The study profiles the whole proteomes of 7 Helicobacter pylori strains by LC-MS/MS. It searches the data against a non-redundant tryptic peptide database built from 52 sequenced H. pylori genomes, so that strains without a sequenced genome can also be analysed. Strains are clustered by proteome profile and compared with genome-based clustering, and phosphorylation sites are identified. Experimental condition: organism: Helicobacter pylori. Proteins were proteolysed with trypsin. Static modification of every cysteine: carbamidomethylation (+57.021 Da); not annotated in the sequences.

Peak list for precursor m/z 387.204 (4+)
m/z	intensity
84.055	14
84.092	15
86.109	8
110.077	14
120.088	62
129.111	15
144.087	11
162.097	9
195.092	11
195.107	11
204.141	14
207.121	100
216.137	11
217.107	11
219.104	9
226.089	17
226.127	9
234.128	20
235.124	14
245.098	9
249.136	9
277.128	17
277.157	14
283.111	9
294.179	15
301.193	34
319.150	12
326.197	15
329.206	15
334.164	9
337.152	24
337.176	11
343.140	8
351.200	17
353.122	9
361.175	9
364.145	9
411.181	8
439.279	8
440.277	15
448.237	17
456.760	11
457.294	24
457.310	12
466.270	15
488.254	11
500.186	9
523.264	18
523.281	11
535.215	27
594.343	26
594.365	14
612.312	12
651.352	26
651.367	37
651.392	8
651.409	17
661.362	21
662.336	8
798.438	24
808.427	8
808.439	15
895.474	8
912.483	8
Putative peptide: SFENGVNFGHRPGK
Confidence in the match: 0.99
Formula: C68H100N22O20
Monoisotopic mass: 1544.7484 Da
Matched intensity: 17%
Backbone bonds with an ion: 7 of 13
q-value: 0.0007
Source protein: Glutamine synthetase (glnA, P94845)
Precursor neutral mass: 1544.787 Da
Order not fixed by the main ion series: S1-E3, N4-G5, R11-K14
Peak identities:
- 457.294: y4
- 594.343: y5
- 651.367: y6
- 798.438: y7
- 912.483: y8
- 364.145: b3
- 535.215: b5
- 439.279: y4-H2O
- 448.237: y8-NH3++